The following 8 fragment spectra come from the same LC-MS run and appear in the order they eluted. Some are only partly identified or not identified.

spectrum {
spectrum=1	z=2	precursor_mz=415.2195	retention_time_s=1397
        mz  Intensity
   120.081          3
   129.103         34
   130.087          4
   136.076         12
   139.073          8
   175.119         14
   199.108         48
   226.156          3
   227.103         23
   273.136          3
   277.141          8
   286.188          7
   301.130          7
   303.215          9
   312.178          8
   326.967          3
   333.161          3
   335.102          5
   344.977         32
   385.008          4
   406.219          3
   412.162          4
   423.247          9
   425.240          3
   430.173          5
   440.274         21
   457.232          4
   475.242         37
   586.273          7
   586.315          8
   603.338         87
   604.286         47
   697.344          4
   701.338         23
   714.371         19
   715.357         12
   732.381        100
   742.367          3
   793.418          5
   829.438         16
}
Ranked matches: no peptide assigned
Precursor neutral mass: 828.424 Da

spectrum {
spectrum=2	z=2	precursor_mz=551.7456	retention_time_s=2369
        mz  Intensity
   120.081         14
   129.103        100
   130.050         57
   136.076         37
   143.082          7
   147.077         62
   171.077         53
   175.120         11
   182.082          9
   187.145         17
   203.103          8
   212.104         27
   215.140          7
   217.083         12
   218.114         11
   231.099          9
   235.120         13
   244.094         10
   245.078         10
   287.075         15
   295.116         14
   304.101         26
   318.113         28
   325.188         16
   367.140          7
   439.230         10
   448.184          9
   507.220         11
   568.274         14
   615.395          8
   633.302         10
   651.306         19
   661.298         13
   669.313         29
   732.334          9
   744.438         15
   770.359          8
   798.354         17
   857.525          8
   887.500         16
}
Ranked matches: unknown
Precursor neutral mass: 1101.477 Da

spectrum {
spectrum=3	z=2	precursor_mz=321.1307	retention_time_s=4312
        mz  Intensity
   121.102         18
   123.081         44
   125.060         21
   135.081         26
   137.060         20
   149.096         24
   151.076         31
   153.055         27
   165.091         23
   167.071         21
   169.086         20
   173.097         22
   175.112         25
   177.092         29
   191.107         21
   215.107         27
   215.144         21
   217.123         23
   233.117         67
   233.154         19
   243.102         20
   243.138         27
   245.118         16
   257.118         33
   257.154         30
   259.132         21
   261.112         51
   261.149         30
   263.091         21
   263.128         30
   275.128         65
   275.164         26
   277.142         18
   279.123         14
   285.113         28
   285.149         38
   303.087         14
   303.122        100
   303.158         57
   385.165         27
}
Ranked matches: unknown
Precursor neutral mass: 640.247 Da

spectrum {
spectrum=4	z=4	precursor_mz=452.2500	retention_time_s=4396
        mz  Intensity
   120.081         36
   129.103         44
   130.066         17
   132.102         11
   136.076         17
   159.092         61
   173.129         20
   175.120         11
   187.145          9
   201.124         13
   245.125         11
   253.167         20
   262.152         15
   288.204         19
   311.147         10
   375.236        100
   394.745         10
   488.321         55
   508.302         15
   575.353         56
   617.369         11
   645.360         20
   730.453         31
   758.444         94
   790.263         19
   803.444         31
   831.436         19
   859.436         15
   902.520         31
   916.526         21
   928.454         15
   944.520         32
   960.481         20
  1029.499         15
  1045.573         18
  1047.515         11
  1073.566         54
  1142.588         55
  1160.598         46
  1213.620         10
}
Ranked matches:
- ITHRIHWESASLLRS (confidence 99%)
Modified residues: none
Molecular formula: C80H128N26O22
Calculated mass: 1804.9696 Da
Error: +0.7 ppm
Organism: Homo sapiens
Precursor neutral mass: 1804.971 Da
Fragment matches:
| m/z | ion |
|---|---|
| 375.236 | y3 |
| 758.444 | b6 |
| 159.092 | immonium W |
| 575.353 | y5 |
| 488.321 | y4 |
| 1142.588 | b9-H2O |
| 1073.566 | b8 |
| 1160.598 | b9 |
| 944.520 | b7 |
| 730.453 | a6 |
| 916.526 | a7 |
| 173.129 | int. SL-CO |
| 1045.573 | a8 |
| 508.302 | b4 |
| 262.152 | y2 |
| 201.124 | int. SL |
| 245.125 | y2-NH3 |
| 1213.620 | b10-H2O |
| 187.145 | a2 |

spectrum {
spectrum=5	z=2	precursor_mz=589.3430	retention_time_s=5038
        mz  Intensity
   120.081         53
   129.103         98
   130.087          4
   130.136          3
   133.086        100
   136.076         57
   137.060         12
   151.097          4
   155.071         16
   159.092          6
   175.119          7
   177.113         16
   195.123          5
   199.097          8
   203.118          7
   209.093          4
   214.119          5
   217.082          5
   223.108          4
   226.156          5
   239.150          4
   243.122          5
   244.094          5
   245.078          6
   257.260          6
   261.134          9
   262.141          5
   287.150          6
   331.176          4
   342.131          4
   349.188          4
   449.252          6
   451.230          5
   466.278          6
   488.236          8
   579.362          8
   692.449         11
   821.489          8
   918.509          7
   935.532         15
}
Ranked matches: no confident match
Precursor neutral mass: 1176.671 Da

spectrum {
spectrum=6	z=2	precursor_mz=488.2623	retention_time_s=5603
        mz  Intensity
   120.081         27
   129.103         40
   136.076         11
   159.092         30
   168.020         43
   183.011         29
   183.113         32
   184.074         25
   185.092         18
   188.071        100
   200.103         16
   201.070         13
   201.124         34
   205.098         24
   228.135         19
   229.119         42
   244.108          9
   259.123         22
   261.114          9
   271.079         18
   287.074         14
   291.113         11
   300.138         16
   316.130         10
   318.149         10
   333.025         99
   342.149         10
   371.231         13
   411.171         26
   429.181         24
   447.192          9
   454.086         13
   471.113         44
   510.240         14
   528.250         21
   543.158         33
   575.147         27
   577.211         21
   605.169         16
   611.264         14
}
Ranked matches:
- EVMSVIAQV (confidence 50%)
- something unlisted (confidence 50%)
Precursor neutral mass: 974.510 Da
Fragment matches:
| m/z | ion |
|---|---|
| 229.119 | b2 |
| 201.124 | a2 |
| 429.181 | b4-H2O |
| 528.250 | b5-H2O |
| 228.135 | y2-H2O |
| 342.149 | b3-H2O |
| 447.192 | b4 |

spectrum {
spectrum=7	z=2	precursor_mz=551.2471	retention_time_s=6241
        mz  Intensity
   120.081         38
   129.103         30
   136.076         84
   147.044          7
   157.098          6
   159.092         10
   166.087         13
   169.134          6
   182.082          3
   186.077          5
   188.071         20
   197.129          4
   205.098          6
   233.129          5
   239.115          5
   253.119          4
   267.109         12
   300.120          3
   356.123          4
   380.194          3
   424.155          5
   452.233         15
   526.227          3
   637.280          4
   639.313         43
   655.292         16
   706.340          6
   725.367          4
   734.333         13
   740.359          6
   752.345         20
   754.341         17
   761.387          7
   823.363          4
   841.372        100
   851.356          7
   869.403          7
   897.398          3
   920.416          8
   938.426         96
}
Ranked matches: unassigned
Precursor neutral mass: 1100.480 Da

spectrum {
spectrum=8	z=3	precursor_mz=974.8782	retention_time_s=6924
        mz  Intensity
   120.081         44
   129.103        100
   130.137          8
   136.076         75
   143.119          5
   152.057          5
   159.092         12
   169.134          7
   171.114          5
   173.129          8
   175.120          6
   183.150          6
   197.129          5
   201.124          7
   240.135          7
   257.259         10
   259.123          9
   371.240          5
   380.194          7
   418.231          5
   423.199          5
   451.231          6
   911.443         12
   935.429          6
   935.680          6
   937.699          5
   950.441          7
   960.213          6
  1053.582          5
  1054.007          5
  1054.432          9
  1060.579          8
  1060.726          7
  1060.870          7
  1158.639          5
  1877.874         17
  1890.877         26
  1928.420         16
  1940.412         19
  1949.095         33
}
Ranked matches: no peptide assigned
Precursor neutral mass: 2921.613 Da

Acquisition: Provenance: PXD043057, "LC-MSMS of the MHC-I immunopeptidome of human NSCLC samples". Organism of origin: Homo sapiens. Sample details: material: lung tumor tissue; clinical group: non-small cell lung carcinoma; extract: MHC class I immunoprecipitation (W6/32), eluted peptides. Keep in mind that nobody digested this sample with a protease before measuring it. Mass spectrometer used: orbitrap.